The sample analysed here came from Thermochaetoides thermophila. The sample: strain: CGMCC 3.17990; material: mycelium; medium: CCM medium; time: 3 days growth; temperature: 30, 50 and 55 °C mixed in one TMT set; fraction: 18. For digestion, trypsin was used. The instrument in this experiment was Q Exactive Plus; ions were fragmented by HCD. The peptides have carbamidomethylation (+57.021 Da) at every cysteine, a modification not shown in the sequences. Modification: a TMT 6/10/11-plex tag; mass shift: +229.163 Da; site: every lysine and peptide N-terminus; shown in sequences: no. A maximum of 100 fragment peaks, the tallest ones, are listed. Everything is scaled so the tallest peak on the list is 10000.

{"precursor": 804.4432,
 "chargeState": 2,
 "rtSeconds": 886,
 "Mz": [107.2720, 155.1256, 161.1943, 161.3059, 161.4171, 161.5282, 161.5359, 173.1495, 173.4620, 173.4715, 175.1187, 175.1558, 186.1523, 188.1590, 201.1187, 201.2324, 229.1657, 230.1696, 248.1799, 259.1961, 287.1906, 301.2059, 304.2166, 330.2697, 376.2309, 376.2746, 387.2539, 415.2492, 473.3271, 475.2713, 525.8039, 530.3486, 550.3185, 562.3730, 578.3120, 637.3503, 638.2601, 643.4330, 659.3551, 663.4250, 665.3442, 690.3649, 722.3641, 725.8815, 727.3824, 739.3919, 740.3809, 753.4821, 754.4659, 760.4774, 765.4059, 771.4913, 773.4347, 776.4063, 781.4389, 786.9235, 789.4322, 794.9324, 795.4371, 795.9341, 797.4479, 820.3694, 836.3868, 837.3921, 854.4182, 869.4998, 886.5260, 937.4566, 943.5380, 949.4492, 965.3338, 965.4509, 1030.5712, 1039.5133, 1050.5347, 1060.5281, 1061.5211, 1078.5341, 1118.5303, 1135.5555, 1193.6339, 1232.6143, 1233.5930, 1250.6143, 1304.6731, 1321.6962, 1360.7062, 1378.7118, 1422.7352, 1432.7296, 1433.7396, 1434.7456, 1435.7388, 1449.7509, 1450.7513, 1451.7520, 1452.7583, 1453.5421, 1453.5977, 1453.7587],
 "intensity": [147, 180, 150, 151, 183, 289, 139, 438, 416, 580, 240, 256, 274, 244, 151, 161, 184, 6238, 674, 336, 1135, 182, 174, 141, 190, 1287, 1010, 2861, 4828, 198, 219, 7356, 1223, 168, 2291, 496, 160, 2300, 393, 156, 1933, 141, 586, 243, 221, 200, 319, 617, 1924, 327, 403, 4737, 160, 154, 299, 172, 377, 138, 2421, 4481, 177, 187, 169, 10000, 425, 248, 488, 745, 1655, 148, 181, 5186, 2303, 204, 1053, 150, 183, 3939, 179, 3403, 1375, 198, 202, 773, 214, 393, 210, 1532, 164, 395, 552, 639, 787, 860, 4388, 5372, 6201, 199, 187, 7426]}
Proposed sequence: GQYSGDQLGPK [99%]
Elemental formula: C65[13C]8H116N16[15N]2O22
Mass error: -0.1 ppm
Matched intensity: 65%
Organism: Chaetomium thermophilum
Residues whose order the peaks leave open: none
Peak labels:
837.3921 → b6
530.3486 → y3
230.1696 → cleaved tag
965.4509 → b7
473.3271 → y2
771.4913 → y5
795.9341 → precursor-NH3(2+)
1078.5341 → b8
1135.5555 → b9
415.2492 → b2
795.4371 → precursor-H2O(2+)
1030.5712 → y8
643.4330 → y4
578.3120 → b3
665.3442 → b4
754.4659 → y5-NH3
943.5380 → y7
1193.6339 → y9
376.2746 → y1
550.3185 → a3
287.1906 → b1
1050.5347 → a8
387.2539 → a2
937.4566 → a7
722.3641 → b5
637.3503 → a4
886.5260 → y6
1321.6962 → y10
259.1961 → a1
1304.6731 → y10-NH3
1232.6143 → b10
820.3694 → b6-NH3
1118.5303 → b9-NH3
1060.5281 → b8-H2O